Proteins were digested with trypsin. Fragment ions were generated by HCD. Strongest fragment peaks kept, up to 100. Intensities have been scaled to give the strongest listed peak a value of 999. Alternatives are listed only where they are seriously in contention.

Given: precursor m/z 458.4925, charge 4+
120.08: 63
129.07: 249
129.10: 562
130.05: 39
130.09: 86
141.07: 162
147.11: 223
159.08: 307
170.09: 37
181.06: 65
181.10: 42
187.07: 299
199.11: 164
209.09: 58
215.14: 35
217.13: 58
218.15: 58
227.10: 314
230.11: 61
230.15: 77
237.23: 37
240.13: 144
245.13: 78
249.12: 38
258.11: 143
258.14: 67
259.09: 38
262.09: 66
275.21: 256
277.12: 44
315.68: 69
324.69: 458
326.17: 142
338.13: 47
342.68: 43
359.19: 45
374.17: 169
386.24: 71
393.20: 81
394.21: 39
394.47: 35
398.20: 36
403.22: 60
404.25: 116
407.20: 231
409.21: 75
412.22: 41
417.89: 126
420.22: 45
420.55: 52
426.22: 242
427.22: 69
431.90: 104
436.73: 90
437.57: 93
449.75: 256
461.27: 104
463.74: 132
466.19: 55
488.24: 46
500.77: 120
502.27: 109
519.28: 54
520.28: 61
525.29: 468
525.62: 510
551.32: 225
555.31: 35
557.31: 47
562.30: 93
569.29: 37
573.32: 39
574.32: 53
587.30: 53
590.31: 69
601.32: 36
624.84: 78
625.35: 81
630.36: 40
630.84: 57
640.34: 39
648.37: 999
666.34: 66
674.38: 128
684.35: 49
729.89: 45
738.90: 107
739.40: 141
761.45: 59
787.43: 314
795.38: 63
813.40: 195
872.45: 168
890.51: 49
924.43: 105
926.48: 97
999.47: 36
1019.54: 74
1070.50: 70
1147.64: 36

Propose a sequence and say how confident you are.
AGEPEVTKEEIPFEKK (99%)

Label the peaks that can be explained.
147.11: y1
275.21: y2
404.25: y3
551.32: y4
648.37: y5
324.69: y5++
761.45: y6
1019.54: y8
1147.64: y9
574.32: y9++
624.84: y10++
674.38: y11++
738.90: y12++
787.43: y13++
525.29: y13+++
587.30: y15+++
129.07: b2
258.11: b3
1070.50: b10
129.10: y1-H2O
130.09: y1-NH3
386.24: y3-H2O
630.36: y5-H2O
315.68: y5-H2O++
729.89: y12-H2O++
398.20: b8-NH3++
924.43: b9-NH3
230.11: a3
326.17: int PEV
359.19: int TKE
374.17: int PFE
427.22: int PEVT
488.24: int TKEE
502.27: int PFEK
555.31: int PEVTK
684.35: int PEVTKE
120.08: imm. F
525.62: y13+++ M+1
625.35: y10++ M+1
739.40: y12++ M+1

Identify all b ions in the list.
b2, b3 and b10.

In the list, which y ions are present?
y1, y2, y3, y4, y5, y6, y8, y9, y10, y11, y12, y13 and y15.

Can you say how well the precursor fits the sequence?
Expected m/z 458.4926; deviation -0.1 ppm.